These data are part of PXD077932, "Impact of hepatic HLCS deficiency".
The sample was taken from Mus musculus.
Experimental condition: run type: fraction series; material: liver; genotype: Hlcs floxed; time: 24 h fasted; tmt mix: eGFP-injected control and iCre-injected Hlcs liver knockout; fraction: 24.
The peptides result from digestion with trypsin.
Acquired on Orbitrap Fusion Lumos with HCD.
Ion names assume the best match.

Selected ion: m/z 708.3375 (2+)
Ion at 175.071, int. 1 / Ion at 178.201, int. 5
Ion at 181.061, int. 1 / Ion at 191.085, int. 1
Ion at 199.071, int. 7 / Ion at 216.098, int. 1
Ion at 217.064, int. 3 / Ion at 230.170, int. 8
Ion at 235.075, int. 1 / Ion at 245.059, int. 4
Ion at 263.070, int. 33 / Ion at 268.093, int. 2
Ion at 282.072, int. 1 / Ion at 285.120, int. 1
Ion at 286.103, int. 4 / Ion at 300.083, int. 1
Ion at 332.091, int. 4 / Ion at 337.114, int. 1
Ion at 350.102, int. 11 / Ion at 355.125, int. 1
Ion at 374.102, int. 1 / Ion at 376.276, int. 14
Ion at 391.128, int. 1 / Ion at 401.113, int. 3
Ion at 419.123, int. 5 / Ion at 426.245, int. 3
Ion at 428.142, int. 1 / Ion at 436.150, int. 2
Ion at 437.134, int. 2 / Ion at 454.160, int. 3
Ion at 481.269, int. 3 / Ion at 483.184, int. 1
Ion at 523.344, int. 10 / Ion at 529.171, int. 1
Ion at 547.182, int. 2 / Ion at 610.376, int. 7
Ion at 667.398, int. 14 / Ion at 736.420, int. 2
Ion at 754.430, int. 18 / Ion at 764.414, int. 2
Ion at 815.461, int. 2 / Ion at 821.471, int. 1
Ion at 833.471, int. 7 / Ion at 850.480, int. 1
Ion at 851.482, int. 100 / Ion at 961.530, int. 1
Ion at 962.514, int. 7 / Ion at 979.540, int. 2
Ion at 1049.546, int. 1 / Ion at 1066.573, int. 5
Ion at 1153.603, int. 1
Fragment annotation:
y1 +K(tmt): 376.276
y2 +F: 523.344
y3 +S: 610.376
y4 +G: 667.398
y5 +S: 754.430
y6 +P: 851.482
y6²⁺: 426.245
y7 +Q: 979.540
y8 +S: 1066.573
y9 +S: 1153.603
b2 +M(ox)D: 263.070
b3 +S: 350.102
b4 +S: 437.134
y5-H2O: 736.420
y6-H2O: 833.471
y7-H2O: 961.530
y7-NH3: 962.514
y7-H2O²⁺: 481.269
y8-NH3: 1049.546
b2-CH4SO: 199.071
b2-H2O: 245.059
b3-CH4SO: 286.103
b3-H2O: 332.091
b4-H2O: 419.123
b5-H2O: 547.182
a2: 235.075
int. SS: 175.071
int. SQ: 216.098
whole tag: 230.170
Peptide matches:
  M(ox)DSSQPSGSFK(tmt) (99%)
Mass error: +0.2 ppm | Cleavages seen: 9 of 10 | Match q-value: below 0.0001 | Source protein: L-serine dehydratase/L-threonine deaminase (Sds, Q8VBT2) | Species: Mus musculus | Stretches of unproven order: M1-D2